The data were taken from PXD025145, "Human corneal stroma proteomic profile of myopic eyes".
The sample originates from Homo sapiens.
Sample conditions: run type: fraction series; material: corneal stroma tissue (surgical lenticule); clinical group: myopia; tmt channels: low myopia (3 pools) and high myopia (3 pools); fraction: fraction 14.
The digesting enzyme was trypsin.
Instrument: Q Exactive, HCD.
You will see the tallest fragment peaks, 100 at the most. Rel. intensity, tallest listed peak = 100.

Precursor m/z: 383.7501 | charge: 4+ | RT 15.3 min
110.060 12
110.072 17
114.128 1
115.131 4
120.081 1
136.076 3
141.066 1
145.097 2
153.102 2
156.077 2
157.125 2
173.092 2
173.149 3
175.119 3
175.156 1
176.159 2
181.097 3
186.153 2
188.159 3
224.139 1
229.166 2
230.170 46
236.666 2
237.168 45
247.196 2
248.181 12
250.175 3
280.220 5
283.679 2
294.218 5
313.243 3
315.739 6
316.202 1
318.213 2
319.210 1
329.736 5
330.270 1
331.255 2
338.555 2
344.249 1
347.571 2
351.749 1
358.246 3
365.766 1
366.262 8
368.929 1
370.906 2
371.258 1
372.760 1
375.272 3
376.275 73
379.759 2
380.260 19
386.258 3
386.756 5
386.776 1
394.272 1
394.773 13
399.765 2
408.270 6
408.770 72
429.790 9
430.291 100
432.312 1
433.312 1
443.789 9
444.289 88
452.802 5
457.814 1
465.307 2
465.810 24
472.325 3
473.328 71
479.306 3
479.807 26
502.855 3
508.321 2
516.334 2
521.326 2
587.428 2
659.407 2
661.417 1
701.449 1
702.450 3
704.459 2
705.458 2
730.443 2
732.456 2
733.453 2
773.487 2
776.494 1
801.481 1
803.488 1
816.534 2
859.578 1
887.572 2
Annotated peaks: 376.275 = y1; 473.328 = y2; 237.168 = y2(2+); 587.428 = b1; 294.218 = b1(2+); 329.736 = b2(2+); 380.260 = b3(2+); 816.534 = b4; 408.770 = b4(2+); 887.572 = b5; 444.289 = b5(2+); 479.807 = b6(2+); 371.258 = b3-18(2+); 399.765 = b4-18(2+); 521.326 = b7-18(2+); 859.578 = a5; 145.097 = int. AT-28; 173.092 = int. AT; 230.170 = intact tag
First choice: (tmt)-K(tmt)ATGAATPK(tmt)
Conf.: confident
Modifications: a TMT 6/10/11-plex tag on the N-terminus, a TMT 6/10/11-plex tag on K1 and a TMT 6/10/11-plex tag on K9
Molecular formula: C60[13C]12H125N14[15N]3O18
Precursor mass error: +0.7 ppm
Cleavages seen: 8 of 8
Taxon: Homo sapiens
Observed mass: 1530.971 Da